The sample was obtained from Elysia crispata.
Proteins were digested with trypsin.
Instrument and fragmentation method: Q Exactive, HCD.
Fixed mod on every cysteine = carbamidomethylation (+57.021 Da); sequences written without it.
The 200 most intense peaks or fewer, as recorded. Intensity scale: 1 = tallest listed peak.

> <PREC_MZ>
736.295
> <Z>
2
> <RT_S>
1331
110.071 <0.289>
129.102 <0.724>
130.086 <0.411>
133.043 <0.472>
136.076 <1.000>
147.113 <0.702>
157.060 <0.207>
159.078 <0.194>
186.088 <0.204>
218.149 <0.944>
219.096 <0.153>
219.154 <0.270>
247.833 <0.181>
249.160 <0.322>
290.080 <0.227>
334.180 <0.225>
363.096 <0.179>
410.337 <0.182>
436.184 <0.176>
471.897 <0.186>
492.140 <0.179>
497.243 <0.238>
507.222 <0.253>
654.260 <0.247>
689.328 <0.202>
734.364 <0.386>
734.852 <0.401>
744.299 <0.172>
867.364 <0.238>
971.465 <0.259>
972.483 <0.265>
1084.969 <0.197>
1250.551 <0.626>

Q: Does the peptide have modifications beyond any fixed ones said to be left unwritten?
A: Yes, the following: oxidation on M8.

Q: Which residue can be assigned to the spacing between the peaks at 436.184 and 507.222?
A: Gap 71.038: alanine (A), residue mass 71.037.

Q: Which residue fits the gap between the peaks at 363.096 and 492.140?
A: For a gap of 129.044, the match is glutamate (E), with residue mass 129.043.

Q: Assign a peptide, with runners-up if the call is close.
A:
* SDCELNVM[Oxidation]ACEK (0.99)

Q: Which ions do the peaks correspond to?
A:
m/z 147.113: y1
m/z 436.184: y3
m/z 507.222: y4
m/z 654.260: y5
m/z 867.364: y7
m/z 363.096: b3
m/z 492.140: b4
m/z 129.102: y1-H2O
m/z 130.086: y1-NH3
m/z 689.328: y6-CH4SO
m/z 133.043: imm. C(cam)

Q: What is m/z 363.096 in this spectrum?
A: Peak at m/z 363.096, assigned b3: the first 3 residues (SDC), charge 1+.

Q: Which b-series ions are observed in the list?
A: b3 and b4.

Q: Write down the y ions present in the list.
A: y1, y3, y4, y5 and y7.